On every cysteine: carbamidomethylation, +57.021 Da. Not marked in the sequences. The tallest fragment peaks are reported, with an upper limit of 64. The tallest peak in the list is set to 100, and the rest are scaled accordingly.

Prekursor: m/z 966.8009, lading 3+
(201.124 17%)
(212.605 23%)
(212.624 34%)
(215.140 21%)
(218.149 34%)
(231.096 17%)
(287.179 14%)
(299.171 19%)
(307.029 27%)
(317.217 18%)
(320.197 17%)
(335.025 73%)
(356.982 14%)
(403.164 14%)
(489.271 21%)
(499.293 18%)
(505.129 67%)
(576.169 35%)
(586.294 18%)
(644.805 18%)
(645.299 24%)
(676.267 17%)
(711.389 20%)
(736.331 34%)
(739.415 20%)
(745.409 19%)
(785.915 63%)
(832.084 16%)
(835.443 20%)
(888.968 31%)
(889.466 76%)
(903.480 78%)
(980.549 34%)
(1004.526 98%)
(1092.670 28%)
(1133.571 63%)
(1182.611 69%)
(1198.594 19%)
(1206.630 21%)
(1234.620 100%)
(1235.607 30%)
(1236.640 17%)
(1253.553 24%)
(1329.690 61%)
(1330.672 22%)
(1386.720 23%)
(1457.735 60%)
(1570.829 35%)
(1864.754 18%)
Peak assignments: 218.15 (y2 +AK); 317.22 (y3 +V); 745.41 (y7); 903.48 (y9 +GT); 1004.53 (y10 +T); 1133.57 (y11 +E); 1234.62 (y12 +T); 736.33 (b6); 201.12 (y2-NH3); 499.29 (y5-H2O); 1329.69 (y13-H2O); 1330.67 (y13-NH3); 1386.72 (y14-H2O); 299.17 (internal IQG)
Leading candidate: FDPTQFQDCIIQGLTETGTDLEAVAK with an M+1 precursor (strong, 90%)
Mods: only the fixed ones; Elemental formula: C126H197N31O45S; Share of listed intensity explained: 36%; Cleavages seen: 8 of 25; Species: Homo sapiens; Neutral mass: 2897.381 Da (M+1 peak)

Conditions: The specimen is from Homo sapiens. Experimental condition: material: lung tissue; clinical group: adjacent non-malignant lung tissue; method: nanoLC-MS/MS, Q Exactive Plus, data-dependent, label-free. Digest: trypsin. Fragmented using HCD.